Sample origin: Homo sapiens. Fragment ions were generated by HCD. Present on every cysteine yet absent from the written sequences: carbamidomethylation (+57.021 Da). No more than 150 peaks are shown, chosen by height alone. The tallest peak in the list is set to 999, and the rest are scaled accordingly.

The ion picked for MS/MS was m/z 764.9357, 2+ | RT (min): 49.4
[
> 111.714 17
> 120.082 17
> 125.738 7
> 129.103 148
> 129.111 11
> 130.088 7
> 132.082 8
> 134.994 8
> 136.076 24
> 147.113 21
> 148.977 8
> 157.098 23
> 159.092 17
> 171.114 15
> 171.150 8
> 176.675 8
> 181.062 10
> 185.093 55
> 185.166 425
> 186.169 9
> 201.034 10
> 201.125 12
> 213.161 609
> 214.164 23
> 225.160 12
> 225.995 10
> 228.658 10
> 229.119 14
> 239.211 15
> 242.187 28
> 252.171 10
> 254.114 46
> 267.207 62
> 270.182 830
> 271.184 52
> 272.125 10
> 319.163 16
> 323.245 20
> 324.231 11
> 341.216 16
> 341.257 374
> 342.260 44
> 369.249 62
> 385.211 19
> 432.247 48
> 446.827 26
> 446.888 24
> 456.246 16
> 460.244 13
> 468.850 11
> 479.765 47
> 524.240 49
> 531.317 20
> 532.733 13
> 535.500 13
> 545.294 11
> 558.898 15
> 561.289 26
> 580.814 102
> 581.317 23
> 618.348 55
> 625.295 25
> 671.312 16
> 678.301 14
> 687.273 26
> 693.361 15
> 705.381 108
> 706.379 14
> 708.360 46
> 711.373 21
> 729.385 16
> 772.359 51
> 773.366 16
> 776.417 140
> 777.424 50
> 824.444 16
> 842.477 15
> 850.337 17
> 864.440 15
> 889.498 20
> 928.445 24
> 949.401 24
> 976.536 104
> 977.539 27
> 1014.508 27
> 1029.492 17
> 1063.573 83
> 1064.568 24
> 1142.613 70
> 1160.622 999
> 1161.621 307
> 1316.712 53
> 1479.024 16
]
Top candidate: VLGVPSSLASSVLGDK - 0.99
Chemical formula: C67H117N17O23 | Calculated mass: 1527.8508 Da | Share of listed intensity explained: 85% | Bonds covered: 13 of 15 | Order taken from the database: V1-L2, G14-D15
Identified fragments: 129.103 -> y(1)-H2O, 130.088 -> y(1)-NH3, 147.113 -> y(1), 157.098 -> int GV, 171.114 -> int LG, 185.093 -> int PS, 185.166 -> a(2), 186.169 -> a(2) 13C, 201.125 -> int SL, 213.161 -> b(2), 214.164 -> b(2) 13C, 242.187 -> a(3), 252.171 -> b(3)-H2O, 254.114 -> int PSS-H2O, 270.182 -> b(3), 271.184 -> b(3) 13C, 272.125 -> int PSS, 319.163 -> y(3), 341.257 -> a(4), 342.260 -> a(4) 13C, 369.249 -> b(4), 385.211 -> int PSSL, 432.247 -> y(4), 456.246 -> int PSSLA, 479.765 -> y(10)-H2O^2, 531.317 -> y(5), 580.814 -> y(12)^2, 581.317 -> y(12)^2 13C, 618.348 -> y(6), 705.381 -> y(7), 706.379 -> y(7) 13C, 776.417 -> y(8), 777.424 -> y(8) 13C, 889.498 -> y(9), 976.536 -> y(10), 977.539 -> y(10) 13C, 1063.573 -> y(11), 1064.568 -> y(11) 13C, 1142.613 -> y(12)-H2O, 1160.622 -> y(12), 1161.621 -> y(12) 13C, 1316.712 -> y(14)